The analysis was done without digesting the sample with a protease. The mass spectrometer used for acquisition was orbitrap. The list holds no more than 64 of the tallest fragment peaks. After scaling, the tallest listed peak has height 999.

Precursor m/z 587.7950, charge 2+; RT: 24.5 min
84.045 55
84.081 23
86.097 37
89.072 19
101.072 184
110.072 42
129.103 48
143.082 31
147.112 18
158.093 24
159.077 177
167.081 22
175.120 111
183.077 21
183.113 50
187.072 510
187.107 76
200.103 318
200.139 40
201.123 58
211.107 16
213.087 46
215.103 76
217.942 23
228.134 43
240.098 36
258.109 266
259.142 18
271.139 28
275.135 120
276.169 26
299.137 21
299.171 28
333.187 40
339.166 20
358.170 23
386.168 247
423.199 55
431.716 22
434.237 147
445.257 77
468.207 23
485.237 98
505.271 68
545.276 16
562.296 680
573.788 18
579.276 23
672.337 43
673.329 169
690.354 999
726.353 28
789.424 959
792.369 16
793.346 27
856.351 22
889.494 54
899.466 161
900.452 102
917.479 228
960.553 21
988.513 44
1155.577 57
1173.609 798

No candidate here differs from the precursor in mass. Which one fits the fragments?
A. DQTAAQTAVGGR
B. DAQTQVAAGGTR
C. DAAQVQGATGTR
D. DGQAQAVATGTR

C

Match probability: 0.99
Peak assignments:
84.045,Q-NH3 immonium
101.072,Q immonium
143.082,AA internal
158.093,y1-NH3+
159.077,a2+
175.120,y1+
187.072,b2+
200.103,AQ internal
200.139,QV-CO internal
228.134,QV internal
240.098,b3-H2O+
258.109,b3+
259.142,y2-NH3+
271.139,AAQ internal
276.169,y2+
299.171,AQV internal
333.187,y3+
358.170,a4+
386.168,b4+
434.237,y4+
468.207,b5-NH3+
485.237,b5+
505.271,y5+
545.276,y6-NH3+
562.296,y6+
579.276,p-NH3++
672.337,y7-H2O+
673.329,y7-NH3+
690.354,y7+
789.424,y8+
899.466,y9-H2O+
900.452,y9-NH3+
917.479,y9+
988.513,y10+